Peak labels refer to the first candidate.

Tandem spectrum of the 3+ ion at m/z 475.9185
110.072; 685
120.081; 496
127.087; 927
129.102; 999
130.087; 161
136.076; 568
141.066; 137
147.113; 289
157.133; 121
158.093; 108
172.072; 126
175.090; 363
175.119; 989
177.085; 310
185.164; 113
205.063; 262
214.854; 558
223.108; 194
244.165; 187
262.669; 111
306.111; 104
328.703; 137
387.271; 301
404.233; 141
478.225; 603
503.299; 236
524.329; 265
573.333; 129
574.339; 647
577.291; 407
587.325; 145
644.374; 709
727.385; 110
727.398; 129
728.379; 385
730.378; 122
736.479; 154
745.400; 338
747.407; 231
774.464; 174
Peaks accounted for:
175.119,y(1) +R
387.271,y(3) +VI
524.329,y(4) +H
262.669,y(4)^2
205.063,b(2) +M(+15.99)G
158.093,y(1)-17
141.066,b(2)-64
110.072,imm H
120.081,imm F
Peptide call: M(+15.99)GHVVTNFHVIR
Est. probability: 0.90
Alternatives: none found
Formula: C63H100N20O16S
Theoretical neutral mass: 1424.7347 Da
Bond coverage: 4 of 11
From protein: PDZ domain-containing protein (LOC100824173, I1HG88)
Protein positions: 162-173
Organism: Brachypodium distachyon
Observed mass: 1424.734 Da

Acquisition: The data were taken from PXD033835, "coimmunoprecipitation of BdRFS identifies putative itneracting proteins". Sample: Brachypodium distachyon. Experimental condition: material: leaf; health: healthy; extract: co-immunoprecipitation eluate, in-gel trypsin digest. enzyme=trypsin. The instrument in this experiment was Q Exactive HF. Multiply charged fragments may be listed at their singly charged m/z, since the data were charge-deconvoluted.